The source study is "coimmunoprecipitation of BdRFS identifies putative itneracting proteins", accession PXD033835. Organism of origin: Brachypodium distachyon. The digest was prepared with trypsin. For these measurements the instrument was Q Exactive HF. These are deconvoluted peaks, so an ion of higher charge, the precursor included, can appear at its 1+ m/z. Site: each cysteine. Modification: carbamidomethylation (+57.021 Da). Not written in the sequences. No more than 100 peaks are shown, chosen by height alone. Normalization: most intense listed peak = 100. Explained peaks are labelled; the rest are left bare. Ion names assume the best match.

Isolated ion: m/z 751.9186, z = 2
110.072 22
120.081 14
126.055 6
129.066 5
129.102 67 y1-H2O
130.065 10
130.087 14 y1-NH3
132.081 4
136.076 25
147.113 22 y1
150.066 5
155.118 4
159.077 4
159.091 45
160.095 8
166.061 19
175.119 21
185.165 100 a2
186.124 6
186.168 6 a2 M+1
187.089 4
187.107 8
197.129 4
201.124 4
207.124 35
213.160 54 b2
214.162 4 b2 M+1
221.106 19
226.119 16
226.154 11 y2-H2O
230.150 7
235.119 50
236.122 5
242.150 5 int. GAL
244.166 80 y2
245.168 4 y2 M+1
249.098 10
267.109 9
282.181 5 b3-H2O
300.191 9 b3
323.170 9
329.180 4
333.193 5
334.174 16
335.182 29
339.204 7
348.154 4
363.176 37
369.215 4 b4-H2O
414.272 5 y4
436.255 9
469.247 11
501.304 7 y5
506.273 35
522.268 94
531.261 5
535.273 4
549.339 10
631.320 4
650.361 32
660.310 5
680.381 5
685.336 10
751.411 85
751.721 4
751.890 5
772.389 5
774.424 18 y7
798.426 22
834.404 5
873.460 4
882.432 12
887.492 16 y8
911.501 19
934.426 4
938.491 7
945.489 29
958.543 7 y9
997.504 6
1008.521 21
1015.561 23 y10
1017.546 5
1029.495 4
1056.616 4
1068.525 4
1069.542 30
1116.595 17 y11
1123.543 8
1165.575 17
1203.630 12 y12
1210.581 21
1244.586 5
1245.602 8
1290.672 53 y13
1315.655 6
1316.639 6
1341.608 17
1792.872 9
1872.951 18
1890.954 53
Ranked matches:
1. IVSSTGALCLSGIPK	secure
Calculated monoisotopic mass: 1501.8174 Da
Bonds covered: 11 of 14
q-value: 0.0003
Species: Brachypodium distachyon
Residues the ladder does not order: I1-V2, C9-L10, G12-I13